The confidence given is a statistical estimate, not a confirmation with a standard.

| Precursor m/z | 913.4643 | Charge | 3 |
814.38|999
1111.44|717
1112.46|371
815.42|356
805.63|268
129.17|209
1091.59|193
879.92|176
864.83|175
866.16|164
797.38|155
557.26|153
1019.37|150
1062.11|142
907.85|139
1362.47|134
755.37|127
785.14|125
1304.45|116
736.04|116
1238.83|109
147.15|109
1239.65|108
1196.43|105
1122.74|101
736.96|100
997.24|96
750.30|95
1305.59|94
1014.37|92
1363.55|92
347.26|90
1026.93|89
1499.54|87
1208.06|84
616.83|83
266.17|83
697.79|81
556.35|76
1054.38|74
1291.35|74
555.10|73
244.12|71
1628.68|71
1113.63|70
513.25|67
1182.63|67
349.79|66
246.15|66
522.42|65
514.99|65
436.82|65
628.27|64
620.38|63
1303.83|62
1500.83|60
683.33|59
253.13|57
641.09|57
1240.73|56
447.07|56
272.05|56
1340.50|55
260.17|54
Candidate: RSEAEEAIASFNGHKPPGSSEPITVK (confidence 98%)
PTMs: none | Theoretical neutral mass: 2737.3671 Da | Precursor error: +1.4 ppm | Explained intensity: 51% | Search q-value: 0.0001 | Precursor neutral mass: 2737.371 Da
Peak assignments: 129.17 [a1+ or y1-H2O+] | 147.15 [y1+] | 244.12 [b2+] | 246.15 [y2+] | 347.26 [y3+] | 555.10 [b5-H2O+] | 557.26 [y5+] | 620.38 [y12++] | 750.30 [b14++] | 755.37 [y7-H2O+ or b7-H2O+] | 814.38 [b15++] | 864.83 [b25+++] | 1014.37 [y10+] | 1019.37 [y20++] | 1026.93 [b20++] | 1091.59 [b21++] | 1111.44 [y11+] | 1112.46 [y11+ M+1] | 1196.43 [b23++] | 1362.47 [b13+] | 1363.55 [b13+ M+1] | 1499.54 [b14+]

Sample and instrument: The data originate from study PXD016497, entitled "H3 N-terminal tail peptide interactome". The sample under study is from Xenopus laevis. Sample details: material: egg extract; extract: biotinylated H3.3 N-terminal tail peptide pull-down, streptavidin beads. Proteolysis was carried out with trypsin. Fragment spectra were generated by HCD and measured on Orbitrap Fusion. Fragment m/z values are accurate only to about 0.5.